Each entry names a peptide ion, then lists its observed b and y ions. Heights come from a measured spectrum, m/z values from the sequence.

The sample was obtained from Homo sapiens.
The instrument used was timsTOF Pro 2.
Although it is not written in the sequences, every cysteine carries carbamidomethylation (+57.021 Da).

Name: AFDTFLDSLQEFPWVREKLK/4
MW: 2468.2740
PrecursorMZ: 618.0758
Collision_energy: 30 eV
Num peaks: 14
435.19 211 b_4
528.32 519 y_8++
582.26 357 b_5
601.86 334 y_9++
666.38 999 y_10++
673.44 258 y_5
730.41 327 y_11++
786.95 346 y_12++
810.37 227 b_7
830.46 342 y_13++
887.98 492 y_14++
897.40 307 b_8
1018.05 304 y_16++
1055.64 85 y_8

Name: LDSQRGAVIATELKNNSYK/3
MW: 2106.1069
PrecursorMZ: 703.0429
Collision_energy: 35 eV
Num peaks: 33
310.18 708 y_2
364.69 817 b_7++
397.21 542 y_3
433.74 599 y_7++
470.76 999 b_9++
498.26 754 y_8++
506.28 771 b_10++
548.79 765 y_9++
556.81 599 b_11++
584.30 811 y_10++
600.31 485 b_5
621.33 371 b_12++
625.29 697 y_5
640.85 697 y_11++
690.38 794 y_12++
728.37 440 b_7
753.39 639 y_6
754.41 508 y_14++
798.94 519 b_15++
827.44 891 b_8
855.96 440 b_16++
866.47 531 y_7
899.48 988 b_17++
940.01 337 y_17++
940.52 240 b_9
981.01 668 b_18++
995.52 970 y_8
997.52 708 y_18++
1011.56 474 b_10
1096.56 68 y_9
1167.60 497 y_10
1241.65 314 b_12
1354.73 474 b_13

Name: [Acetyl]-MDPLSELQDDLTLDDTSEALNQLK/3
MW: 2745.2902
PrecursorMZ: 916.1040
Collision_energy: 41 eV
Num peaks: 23
386.14 734 b_3
499.22 632 b_4
502.30 582 y_4
586.25 626 b_5
615.38 139 y_5
673.84 506 y_12++
686.42 999 y_6
715.30 449 b_6
724.37 461 y_13++
815.46 398 y_7
902.49 487 y_8
956.44 708 b_8
959.97 550 y_17++
1003.54 392 y_9
1016.51 563 y_18++
1071.47 639 b_9
1118.57 303 y_10
1124.55 493 y_20++
1229.61 70 y_22++
1233.60 487 y_11
1346.68 461 y_12
1400.62 158 b_12
1447.73 367 y_13

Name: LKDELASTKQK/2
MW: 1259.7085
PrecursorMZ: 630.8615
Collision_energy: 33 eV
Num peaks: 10
486.26 774 b_4
504.31 999 y_4
591.35 751 y_5
662.38 368 y_6
670.38 774 b_6
757.41 346 b_7
775.47 683 y_7
904.51 308 y_8
986.55 466 b_9
1019.54 526 y_9

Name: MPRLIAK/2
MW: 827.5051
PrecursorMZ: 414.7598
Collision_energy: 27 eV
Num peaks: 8
218.15 885 y_2
331.23 557 y_3
385.20 580 b_3
498.29 730 b_4
600.42 592 y_5
611.37 856 b_5
682.41 999 b_6
697.47 562 y_6

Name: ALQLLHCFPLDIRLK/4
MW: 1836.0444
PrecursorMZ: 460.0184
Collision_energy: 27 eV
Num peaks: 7
427.78 976 y_7++
529.38 999 y_4
581.33 726 y_9++
644.41 890 y_5
757.49 866 y_6
854.55 578 y_7
1001.61 289 y_8

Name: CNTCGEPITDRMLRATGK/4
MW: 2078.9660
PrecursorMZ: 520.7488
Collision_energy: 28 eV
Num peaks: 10
376.13 461 b_3
524.29 341 y_9++
574.81 480 y_10++
593.18 336 b_5
631.36 999 y_11++
645.40 279 y_6
679.88 836 y_12++
722.22 355 b_6
772.91 538 y_14++
852.93 303 y_15++

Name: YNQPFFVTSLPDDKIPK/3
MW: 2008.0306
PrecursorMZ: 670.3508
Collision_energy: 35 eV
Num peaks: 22
244.17 426 y_2
278.11 411 b_2
357.25 272 y_3
406.17 209 b_3
406.73 422 y_7++
485.34 264 y_4
557.31 551 y_10++
600.37 268 y_5
606.85 393 y_11++
680.38 312 y_12++
715.40 290 y_6
797.36 176 b_6
802.44 239 y_14++
812.45 999 y_7
896.43 389 b_7
923.49 500 y_16++
925.54 257 y_8
931.97 338 b_16++
1012.57 287 y_9
1113.61 378 y_10
1212.68 209 y_11
1359.75 40 y_12

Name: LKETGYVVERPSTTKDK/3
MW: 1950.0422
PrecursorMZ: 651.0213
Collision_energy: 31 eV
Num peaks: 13
242.19 575 b_2
262.14 437 y_2
371.23 260 b_3
472.28 355 b_4
491.28 415 y_4
630.35 584 y_11++
711.88 501 y_12++
740.39 437 y_13++
790.92 437 y_14++
791.43 908 b_7
845.46 420 b_15++
855.44 999 y_15++
1061.56 372 y_9

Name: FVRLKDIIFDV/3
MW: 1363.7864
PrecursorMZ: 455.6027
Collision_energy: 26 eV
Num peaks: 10
247.14 517 b_2
380.18 500 y_3
380.23 999 b_6++
403.25 347 b_3
436.77 776 b_7++
516.33 364 b_4
624.36 876 b_10++
644.42 588 b_5
759.45 488 b_6
872.54 347 b_7

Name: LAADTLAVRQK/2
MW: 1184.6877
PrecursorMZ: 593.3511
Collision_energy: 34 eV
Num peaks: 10
431.27 496 y_3
472.24 759 b_5
530.34 639 y_4
601.38 781 y_5
714.46 383 y_6
815.51 608 y_7
911.53 886 b_9
930.54 999 y_8
1001.57 639 y_9
1072.61 879 y_10